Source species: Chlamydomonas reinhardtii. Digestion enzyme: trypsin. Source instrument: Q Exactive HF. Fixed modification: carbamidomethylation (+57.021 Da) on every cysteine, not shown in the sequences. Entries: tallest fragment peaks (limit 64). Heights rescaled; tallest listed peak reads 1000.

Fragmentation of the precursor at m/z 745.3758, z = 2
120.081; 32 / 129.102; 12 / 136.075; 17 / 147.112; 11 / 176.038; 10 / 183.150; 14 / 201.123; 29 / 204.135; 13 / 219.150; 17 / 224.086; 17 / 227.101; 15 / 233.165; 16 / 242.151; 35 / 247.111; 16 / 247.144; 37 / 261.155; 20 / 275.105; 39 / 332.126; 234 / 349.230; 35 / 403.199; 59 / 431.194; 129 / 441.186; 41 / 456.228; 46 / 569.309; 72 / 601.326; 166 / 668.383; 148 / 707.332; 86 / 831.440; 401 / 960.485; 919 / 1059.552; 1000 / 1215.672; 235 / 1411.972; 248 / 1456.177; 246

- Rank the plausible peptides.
  1. [+27.9949]-M[+15.9949]VGVVEYVLSGHR [90%]

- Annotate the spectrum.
  Y immonium 136.08, b1 176.04, LS internal 201.12, a2 247.11, b2 275.11, b3 332.13, a4 403.20, b4 431.19, y4 456.23, y5 569.31, y6 668.38, y7 831.44, y8 960.49, y9 1059.55